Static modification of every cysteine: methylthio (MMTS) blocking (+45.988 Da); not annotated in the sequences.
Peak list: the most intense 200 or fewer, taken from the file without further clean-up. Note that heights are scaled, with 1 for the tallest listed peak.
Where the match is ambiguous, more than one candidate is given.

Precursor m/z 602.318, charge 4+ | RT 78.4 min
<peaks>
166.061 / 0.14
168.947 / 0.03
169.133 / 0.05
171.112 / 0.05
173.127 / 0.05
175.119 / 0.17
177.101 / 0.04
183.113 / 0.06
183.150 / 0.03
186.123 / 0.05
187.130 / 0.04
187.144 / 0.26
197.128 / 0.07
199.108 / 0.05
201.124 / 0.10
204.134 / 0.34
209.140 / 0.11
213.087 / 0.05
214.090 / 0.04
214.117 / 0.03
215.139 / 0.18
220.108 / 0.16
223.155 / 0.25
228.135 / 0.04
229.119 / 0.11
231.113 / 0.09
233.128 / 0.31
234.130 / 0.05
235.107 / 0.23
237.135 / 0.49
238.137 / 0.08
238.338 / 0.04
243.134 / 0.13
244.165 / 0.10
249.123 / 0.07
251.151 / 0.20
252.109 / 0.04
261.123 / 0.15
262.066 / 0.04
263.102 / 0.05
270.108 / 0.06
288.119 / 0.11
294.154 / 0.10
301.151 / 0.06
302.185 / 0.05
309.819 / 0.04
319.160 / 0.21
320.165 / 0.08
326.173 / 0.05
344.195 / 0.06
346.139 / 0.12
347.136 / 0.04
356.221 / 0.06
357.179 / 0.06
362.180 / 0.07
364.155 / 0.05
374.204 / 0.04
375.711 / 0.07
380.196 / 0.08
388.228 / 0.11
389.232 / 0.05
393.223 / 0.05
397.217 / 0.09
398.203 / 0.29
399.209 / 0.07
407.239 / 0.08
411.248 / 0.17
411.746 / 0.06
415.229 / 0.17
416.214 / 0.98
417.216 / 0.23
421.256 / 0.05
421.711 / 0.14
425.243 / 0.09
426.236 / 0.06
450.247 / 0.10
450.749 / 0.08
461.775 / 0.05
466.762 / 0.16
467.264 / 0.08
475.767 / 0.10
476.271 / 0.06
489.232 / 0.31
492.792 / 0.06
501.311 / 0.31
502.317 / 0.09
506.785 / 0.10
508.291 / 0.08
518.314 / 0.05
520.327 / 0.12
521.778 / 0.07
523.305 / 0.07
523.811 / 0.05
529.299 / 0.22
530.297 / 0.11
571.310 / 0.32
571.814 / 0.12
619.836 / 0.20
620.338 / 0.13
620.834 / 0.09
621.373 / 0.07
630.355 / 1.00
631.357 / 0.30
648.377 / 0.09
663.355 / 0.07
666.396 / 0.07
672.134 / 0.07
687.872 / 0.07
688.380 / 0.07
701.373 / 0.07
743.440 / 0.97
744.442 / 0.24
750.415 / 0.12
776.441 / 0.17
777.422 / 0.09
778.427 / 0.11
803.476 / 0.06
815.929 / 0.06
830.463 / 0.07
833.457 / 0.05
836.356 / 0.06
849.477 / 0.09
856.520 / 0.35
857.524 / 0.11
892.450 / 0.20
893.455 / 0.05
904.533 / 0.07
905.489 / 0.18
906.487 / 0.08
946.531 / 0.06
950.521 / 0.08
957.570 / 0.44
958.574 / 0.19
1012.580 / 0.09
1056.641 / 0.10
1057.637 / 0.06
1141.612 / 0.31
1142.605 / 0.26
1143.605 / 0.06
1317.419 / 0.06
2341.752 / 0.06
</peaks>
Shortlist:
#1 VHGLLGAHNLEPYLDFTLPN[+0.9840]GK (confident, 98%)
Modified residues: deamidation on N20; Calculated monoisotopic mass: 2405.2379 Da; Explained intensity: 42%; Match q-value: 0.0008; Protein match: LOW QUALITY PROTEIN: apolipophorins-like (LOC103505251, A0A3Q0IJI9); Location: 2682-2703; Species: Diaphorina citri; Measured neutral mass: 2405.243 Da; Residues whose order the peaks leave open: V1-H2, G6-A7, G21-K22
Marked peaks:
204.134,y(2)
319.160,y(3)
416.214,y(4)
529.299,y(5)
630.355,y(6)
777.422,y(7)
892.450,y(8)
237.135,b(2)
294.154,b(3)
407.239,b(4)
520.327,b(5)
648.377,b(7)
393.223,b(8)++
450.247,b(9)++
1012.580,b(10)
506.785,b(10)++
1141.612,b(11)
571.310,b(11)++
619.836,b(12)++
701.373,b(13)++
186.123,y(2)-H2O
301.151,y(3)-H2O
398.203,y(4)-H2O
209.140,a(2)
270.108,internal PN[+0.9840]G
326.173,internal LPN[+0.9840]
357.179,internal NLE
421.256,internal HGLL
489.232,internal PYLD
238.137,b(2) iso1
320.165,y(3) iso1
399.209,y(4)-H2O iso1
417.216,y(4) iso1
450.749,b(9)++ iso1
571.814,b(11)++ iso1
620.338,b(12)++ iso1
620.834,b(12)++ iso2
631.357,y(6) iso1
893.455,y(8) iso1
1142.605,b(11) iso1
1143.605,b(11) iso2

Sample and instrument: The sample was sourced from Diaphorina citri. Whole psyllids cryoground, TCA/acetone precipitation, urea/TEAB resuspension, DTT reduction, MMTS alkylation, trypsin digestion, MCX SPE cleanup; LC-MS/MS on a Q Exactive. Digested with trypsin. Acquired on Q Exactive.